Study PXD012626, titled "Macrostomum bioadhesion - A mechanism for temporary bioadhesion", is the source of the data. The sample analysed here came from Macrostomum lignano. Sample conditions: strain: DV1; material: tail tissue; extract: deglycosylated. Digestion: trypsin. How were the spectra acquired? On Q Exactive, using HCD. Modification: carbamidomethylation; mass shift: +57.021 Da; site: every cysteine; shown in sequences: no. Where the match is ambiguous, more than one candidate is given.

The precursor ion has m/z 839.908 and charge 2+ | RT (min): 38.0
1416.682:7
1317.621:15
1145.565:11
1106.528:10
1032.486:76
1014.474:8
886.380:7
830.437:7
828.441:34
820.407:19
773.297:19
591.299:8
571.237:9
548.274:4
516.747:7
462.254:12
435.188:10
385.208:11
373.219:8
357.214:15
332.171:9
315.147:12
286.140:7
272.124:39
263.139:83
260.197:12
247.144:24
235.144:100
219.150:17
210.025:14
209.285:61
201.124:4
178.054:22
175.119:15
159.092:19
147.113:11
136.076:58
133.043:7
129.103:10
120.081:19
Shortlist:
1. VYVGDLPDGTAESDIK | strong
PTMs: none
Formula: C73H115N17O28
Bonds covered: 9 of 15
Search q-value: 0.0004
Assigned peaks: y1 (147.113); y2 (260.197); y4 (462.254); y5 (591.299); y8 (820.407); y10 (1032.486); y10++ (516.747); y11 (1145.565); y13 (1317.621); y14 (1416.682); b2 (263.139); y1-H2O (129.103); y3-H2O (357.214); y10-H2O (1014.474); a2 (235.144); internal-VGD (272.124); internal-GDL (286.140); internal-VGDL (385.208); internal-YVGD (435.188); internal-PDGTAE (571.237); immonium Y (136.076)